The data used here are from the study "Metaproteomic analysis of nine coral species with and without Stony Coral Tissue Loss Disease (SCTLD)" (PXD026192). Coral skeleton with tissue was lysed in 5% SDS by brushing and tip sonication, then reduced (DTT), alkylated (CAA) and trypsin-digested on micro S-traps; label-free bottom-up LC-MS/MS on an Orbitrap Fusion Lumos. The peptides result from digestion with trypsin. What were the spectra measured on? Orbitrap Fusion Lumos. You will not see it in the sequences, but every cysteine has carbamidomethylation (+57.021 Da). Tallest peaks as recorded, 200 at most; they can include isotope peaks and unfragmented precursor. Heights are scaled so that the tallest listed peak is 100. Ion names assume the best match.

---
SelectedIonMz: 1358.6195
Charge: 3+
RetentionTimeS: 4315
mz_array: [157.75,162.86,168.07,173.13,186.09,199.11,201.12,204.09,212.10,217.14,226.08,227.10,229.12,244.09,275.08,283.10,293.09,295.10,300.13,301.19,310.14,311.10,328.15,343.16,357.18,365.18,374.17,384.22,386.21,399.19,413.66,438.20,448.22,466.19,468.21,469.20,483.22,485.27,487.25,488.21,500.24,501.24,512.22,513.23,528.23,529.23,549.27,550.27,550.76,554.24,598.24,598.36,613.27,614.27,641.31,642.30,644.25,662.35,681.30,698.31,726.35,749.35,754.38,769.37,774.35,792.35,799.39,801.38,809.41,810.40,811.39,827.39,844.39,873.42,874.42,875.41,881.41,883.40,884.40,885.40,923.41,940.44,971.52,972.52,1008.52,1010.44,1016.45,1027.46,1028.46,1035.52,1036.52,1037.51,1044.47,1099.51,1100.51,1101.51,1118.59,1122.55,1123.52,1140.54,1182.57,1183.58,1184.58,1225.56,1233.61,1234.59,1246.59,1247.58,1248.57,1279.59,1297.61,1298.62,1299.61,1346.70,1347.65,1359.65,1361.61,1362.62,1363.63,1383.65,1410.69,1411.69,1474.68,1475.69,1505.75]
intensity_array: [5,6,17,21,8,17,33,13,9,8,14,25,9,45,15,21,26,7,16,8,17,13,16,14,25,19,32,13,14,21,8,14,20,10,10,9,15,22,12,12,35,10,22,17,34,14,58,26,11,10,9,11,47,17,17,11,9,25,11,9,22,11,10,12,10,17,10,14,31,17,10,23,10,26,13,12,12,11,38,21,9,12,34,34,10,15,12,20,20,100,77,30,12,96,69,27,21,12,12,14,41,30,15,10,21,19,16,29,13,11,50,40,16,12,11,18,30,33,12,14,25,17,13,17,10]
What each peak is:
- 365.18: y3+ +M[Oxidation]AK
- 512.22: y4+ +M[Oxidation]
- 613.27: y5+ +T
- 726.35: y6+ +L
- 873.42: y7+ +F
- 1099.51: y9+ +PE
- 1246.59: y10+ +F
- 1361.61: y11+ +D
- 681.30: y11++
- 1474.68: y12+ +I
- 201.12: b2+ +SL
- 386.21: b4+ +GQ
- 500.24: b5+ +N
- 827.39: b8+ +PTE
- 1027.46: b10+ +AE
- 1140.54: b11+ +L
- 1383.65: b13+ +QD
- 301.19: y3-CH4SO+
- 448.22: y4-CH4SO+
- 549.27: y5-CH4SO+
- 662.35: y6-CH4SO+
- 1035.52: y9-CH4SO+
- 1182.57: y10-CH4SO+
- 1297.61: y11-CH4SO+
- 1410.69: y12-CH4SO+
- 483.22: b5-NH3+
- 881.41: b9-NH3+
- 1010.44: b10-NH3+
- 1122.55: b11-H2O+
- 1123.52: b11-NH3+
- 173.13: a2+
- 799.39: a8+
- 244.09: internal ADG
- 300.13: internal GQN
- 310.14: internal PTE-H2O
- 328.15: internal PTE
- 343.16: internal NEV
- 357.18: internal LQD
- 374.17: internal FPE
- 399.19: internal PTEA
- 487.25: internal PEFL
- 528.23: internal PTEAE
- 641.31: internal PTEAEL
- 529.23: internal PTEAE isotope
- 550.27: y5-CH4SO+ isotope
- 614.27: y5+ isotope
- 874.42: y7+ isotope
- 1028.46: b10+ isotope
- 1036.52: y9-CH4SO+ isotope
- 1100.51: y9+ isotope
- 1101.51: y9+ 2nd isotope
- 1183.58: y10-CH4SO+ isotope
- 1184.58: y10-CH4SO+ 2nd isotope
- 1298.62: y11-CH4SO+ isotope
- 1299.61: y11-CH4SO+ 2nd isotope
- 1362.62: y11+ isotope
- 1363.63: y11+ 2nd isotope
- 1411.69: y12-CH4SO+ isotope
- 1475.69: y12+ isotope
Best match: SLGQNPTEAELQDMINEVDADGNGTIDFPEFLTM[Oxidation]M[Oxidation]AK
Assignment confidence: strong, 90%
PTMs: oxidation on M34 and oxidation on M35
Molecular formula: C172H269N43O65S3
Precursor mass error: +3.4 ppm
Matched intensity: 62%
Bond coverage: 16 of 36
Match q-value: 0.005
Measured neutral mass: 4072.837 Da
Residues the ladder does not order: S1-L2, G3-Q4, P6-E8, A9-E10, Q12-D13, M14-T25, P29-E30, M35-K37